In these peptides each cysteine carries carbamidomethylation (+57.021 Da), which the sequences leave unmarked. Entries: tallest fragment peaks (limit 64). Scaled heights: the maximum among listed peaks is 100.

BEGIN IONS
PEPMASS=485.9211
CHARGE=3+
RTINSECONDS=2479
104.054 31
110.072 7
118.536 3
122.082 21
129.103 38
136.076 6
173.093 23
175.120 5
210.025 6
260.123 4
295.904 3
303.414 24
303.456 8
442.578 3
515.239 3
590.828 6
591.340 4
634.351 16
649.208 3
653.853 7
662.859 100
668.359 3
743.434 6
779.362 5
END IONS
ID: MGSTLREHQLQR
Probability: 0.90
PTMs: none
Monoisotopic mass: 1454.7412 Da
Error: +0.2 ppm
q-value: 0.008
Protein: Nuclear pore complex protein Nup153 (Dvir\GJ14813, B4MEH1)
Position in protein: 560-571
Organism: Drosophila virilis
Measured neutral mass: 1454.741 Da
Identified fragments: 662.859 -> y(11)^2, 104.054 -> immonium M, 634.351 -> y(10)^2, 110.072 -> immonium H, 653.853 -> y(11)-H2O^2, 590.828 -> y(9)^2, 175.120 -> y(1)

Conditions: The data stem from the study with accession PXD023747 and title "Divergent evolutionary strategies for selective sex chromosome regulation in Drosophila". The sample originates from Drosophila virilis. Peptides were generated by digestion with trypsin. Fragmentation was carried out by HCD, with Q Exactive HF as the instrument.